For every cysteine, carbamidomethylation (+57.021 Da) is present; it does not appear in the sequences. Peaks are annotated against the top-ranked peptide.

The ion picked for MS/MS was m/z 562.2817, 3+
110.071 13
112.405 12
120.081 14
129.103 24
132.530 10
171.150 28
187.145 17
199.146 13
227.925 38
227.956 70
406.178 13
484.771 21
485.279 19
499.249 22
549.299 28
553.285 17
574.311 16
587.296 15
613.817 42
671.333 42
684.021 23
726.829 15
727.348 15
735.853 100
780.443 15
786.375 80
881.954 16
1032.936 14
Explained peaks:
y12++: 735.853
y13++: 786.375
y10++: 613.817
y11++: 671.333
y9++: 549.299
y8++: 484.771
a2+: 187.145
y12-NH3++: 727.348
y6-NH3+: 780.443
Putative IDs:
- LTEDEEGNPRLQQR - 0.90
Chemical formula: C68H113N23O27
Calculated mass: 1683.8176 Da
Mass error: +3.3 ppm
Intensity explained: 48%
Cleavages seen: 6 of 13
Precursor neutral mass: 1683.823 Da
Order not shown by the fragments: G7-R14

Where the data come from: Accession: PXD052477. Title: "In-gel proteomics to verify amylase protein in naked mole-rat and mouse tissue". Species listed for the study: Mus musculus and Heterocephalus glaber. Sample conditions: extract: in-gel tryptic digest. enzyme=trypsin. For these measurements the instrument was Orbitrap Exploris 480 and fragmentation was done by HCD.